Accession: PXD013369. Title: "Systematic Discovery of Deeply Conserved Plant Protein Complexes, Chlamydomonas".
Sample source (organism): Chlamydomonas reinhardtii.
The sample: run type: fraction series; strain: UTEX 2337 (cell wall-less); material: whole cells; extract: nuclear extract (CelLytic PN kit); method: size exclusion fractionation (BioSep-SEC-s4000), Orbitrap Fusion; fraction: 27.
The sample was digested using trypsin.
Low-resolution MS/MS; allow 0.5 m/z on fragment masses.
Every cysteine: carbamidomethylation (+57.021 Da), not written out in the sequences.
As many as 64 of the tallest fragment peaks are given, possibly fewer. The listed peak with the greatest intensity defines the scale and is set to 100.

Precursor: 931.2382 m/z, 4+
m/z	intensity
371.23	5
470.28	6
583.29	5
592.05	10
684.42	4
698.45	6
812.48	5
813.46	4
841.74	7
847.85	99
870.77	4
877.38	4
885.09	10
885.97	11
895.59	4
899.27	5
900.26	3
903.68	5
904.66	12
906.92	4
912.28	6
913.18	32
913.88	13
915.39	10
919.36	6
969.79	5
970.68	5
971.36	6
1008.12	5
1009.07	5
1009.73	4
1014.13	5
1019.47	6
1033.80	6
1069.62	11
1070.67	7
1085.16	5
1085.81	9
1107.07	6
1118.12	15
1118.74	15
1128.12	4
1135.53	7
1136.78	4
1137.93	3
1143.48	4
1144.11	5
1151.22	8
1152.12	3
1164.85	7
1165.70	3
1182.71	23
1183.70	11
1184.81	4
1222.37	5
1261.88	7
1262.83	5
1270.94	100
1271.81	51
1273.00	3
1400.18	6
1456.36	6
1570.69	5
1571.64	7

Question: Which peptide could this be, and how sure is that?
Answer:
1. VIEQTLQEQLPDDFQTAEYLLEHGLLDLVVPR | 99%

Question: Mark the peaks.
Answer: 371.23: y_3, 592.05: b_10^2, 684.42: b_6, 698.45: y_6, 812.48: b_7, 847.85: y_22^3, 885.09: y_23^3, 919.36: y_16^2, 969.79: y_17^2, 1033.80: y_18^2, 1069.62: b_9, 1070.67: b_9 M+1, 1107.07: y_19^2, 1118.74: y_10, 1182.71: b_10, 1183.70: b_10 M+1, 1222.37: y_21^2, 1270.94: y_22^2

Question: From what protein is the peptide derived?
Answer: CoA carboxyltransferase N-terminal domain-containing protein (CHLRE_12g484000v5, A0A2K3D1L8), residues 278 to 309.

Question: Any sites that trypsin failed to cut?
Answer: No, none.

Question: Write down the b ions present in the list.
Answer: b6, b7, b9 and b10.

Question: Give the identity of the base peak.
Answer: mz=1270.94; ion=y_22^2; description=the last 22 residues (PDDFQTAEYLLEHGLLDLVVPR), charge 2+